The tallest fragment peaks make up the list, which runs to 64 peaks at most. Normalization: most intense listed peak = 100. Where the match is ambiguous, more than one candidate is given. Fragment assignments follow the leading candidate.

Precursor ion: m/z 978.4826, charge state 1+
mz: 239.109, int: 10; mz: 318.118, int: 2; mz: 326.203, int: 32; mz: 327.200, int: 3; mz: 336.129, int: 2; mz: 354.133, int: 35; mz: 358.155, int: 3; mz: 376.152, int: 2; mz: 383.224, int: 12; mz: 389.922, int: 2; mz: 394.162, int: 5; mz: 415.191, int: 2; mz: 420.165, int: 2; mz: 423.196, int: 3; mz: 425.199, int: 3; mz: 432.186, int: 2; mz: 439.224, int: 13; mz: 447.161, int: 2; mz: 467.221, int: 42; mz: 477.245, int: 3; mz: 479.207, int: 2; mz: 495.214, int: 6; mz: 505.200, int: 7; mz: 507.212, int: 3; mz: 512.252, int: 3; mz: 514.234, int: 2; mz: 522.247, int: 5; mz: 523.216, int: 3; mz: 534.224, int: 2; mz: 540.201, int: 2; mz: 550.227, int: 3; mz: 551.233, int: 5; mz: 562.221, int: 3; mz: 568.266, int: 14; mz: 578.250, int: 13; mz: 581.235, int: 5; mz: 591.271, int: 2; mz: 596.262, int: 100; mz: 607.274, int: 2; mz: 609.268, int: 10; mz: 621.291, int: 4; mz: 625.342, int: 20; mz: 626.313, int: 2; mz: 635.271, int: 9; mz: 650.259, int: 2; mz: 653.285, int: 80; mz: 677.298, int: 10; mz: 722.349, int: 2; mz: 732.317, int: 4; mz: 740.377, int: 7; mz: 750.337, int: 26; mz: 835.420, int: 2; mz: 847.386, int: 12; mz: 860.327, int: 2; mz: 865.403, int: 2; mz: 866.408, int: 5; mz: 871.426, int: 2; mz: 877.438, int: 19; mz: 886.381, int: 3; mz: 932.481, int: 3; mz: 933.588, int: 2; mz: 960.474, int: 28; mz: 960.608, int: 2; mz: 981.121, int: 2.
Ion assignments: 326.203: y3 +PPL | 383.224: y4 +G | 625.342: y6 +LE | 740.377: y7 +D | 877.438: y8 +H | 239.109: b2 +TH | 354.133: b3 +D | 467.221: b4 +L | 596.262: b5 +E | 653.285: b6 +G | 750.337: b7 +P | 847.386: b8 +P | 722.349: y7-H2O | 578.250: b5-H2O | 635.271: b6-H2O | 732.317: b7-H2O | 439.224: a4 | 568.266: a5 | 960.474: prec-H2O | 358.155: internal-DLE | 495.214: internal-HDLE
Hits:
- THDLEGPPL [99%]
Modifications: none
Error: -6.6 ppm
Share of listed intensity explained: 78%
Bonds covered: 8 of 8
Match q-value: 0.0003
Species: Homo sapiens
Order not fixed by the main ion series: none

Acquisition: Sample species: Homo sapiens. Experimental condition: material: pleural effusion cells; clinical group: epithelioid malignant pleural mesothelioma; extract: HLA class I peptides (W6/32 immunoprecipitation). The workflow contained no protease digestion step. Measurements were performed with Bruker Daltonics timsTOF series as the instrument.